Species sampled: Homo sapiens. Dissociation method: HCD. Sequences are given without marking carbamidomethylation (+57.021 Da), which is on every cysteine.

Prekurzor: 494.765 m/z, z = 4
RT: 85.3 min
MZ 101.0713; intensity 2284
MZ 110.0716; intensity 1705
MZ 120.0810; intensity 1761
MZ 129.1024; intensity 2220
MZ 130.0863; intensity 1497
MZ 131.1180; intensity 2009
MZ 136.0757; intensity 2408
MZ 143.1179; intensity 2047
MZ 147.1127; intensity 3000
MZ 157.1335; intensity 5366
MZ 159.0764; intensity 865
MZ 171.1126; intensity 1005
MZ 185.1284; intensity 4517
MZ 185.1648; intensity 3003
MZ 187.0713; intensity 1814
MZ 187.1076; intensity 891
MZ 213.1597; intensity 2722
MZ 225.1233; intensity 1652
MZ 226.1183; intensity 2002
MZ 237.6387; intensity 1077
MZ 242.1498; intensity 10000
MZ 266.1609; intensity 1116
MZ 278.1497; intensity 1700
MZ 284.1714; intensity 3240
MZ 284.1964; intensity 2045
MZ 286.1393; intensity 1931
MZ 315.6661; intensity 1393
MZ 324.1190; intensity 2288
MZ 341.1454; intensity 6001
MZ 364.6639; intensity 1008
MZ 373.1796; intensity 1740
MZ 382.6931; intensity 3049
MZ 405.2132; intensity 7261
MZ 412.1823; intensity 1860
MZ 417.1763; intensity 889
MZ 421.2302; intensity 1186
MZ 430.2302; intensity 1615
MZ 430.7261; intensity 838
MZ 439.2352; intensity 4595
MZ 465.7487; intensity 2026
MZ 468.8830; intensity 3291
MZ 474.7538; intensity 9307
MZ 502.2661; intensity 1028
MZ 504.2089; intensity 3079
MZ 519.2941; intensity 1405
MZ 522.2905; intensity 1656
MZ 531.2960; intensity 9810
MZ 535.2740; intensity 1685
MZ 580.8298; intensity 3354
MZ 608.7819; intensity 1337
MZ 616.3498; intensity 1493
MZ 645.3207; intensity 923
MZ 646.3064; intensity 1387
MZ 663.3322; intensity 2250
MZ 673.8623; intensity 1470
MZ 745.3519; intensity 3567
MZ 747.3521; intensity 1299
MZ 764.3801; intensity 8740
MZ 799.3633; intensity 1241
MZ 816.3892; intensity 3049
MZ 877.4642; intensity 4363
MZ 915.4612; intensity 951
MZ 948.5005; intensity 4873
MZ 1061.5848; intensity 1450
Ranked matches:
* LQYPQDAVLALTQNHHK (prob. 99%)
Chemical formula: C88H138N26O26; Calculated mass: 1975.0276 Da; Cleavages seen: 15 of 16; Neutral mass: 1975.031 Da; Residues the ladder does not order: L1-Q2
Annotation: b2 (242.1498), y9++ (531.2960), y8++ (474.7538), y6 (764.3801), b3 (405.2132), int PQD (341.1454), int LA-CO (157.1335), y8 (948.5005), y7++ (439.2352), int LA (185.1284), y7 (877.4642), b6 (745.3519), y10++ (580.8298), y2 (284.1714), int YPQD (504.2089), y6++ (382.6931), b7 (816.3892), int VL-CO (185.1648), y1 (147.1127), int VL (213.1597), imm. Y (136.0757), imm. Q (101.0713), y5 (663.3322), y1-H2O (129.1024), int AV-CO (143.1179), int AVL (284.1964), y8-H2O++ (465.7487), int PQ (226.1183), int DAV (286.1393), int PQDA (412.1823), int DA (187.0713), imm. H (110.0716), y4 (535.2740), y9-H2O++ (522.2905), b2-NH3 (225.1233), y7-H2O++ (430.2302), y1-NH3 (130.0863), y11++ (616.3498), y12++ (673.8623), y9 (1061.5848), y5-NH3 (646.3064), y6-NH3 (747.3521), b7-NH3 (799.3633), y3 (421.2302), y2-H2O (266.1609), b4 (502.2661), int AV (171.1126), b8 (915.4612), int DA-CO (159.0764), y7-NH3++ (430.7261)